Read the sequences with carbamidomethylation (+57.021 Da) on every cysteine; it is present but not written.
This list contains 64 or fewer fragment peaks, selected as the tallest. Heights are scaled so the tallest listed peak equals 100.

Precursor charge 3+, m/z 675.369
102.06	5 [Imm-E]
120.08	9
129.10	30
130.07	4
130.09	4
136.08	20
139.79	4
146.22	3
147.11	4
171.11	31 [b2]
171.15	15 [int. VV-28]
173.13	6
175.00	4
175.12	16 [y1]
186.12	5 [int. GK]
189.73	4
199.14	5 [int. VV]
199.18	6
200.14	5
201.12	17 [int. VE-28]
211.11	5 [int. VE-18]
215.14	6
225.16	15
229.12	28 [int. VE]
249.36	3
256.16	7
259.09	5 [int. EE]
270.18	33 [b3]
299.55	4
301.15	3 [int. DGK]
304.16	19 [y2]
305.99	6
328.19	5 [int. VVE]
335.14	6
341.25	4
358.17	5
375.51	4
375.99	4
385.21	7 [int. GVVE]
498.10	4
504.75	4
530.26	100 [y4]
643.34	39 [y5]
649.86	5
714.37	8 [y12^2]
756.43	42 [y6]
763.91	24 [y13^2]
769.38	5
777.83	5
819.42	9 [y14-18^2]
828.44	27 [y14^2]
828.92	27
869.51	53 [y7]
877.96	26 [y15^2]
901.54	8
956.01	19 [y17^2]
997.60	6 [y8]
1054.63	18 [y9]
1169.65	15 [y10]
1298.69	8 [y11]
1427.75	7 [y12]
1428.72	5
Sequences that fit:
- IGVVEVEEDGKLLLPEER	99%
Elemental formula: C89H150N22O31
Explained intensity: 72%
Bond coverage: 16 of 17
Protein: CRISPR-associated negative autoregulator (CD630_24530, Q182E1)
Protein positions: 191-208
Neutral mass: 2023.085 Da

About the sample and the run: This sample is of Clostridioides difficile 630 origin. Experimental condition: strain: 630; material: spores; extract: total spore proteins, urea 8 M. The peptides come from proteins digested with trypsin. Instrument: Q Exactive HF, HCD.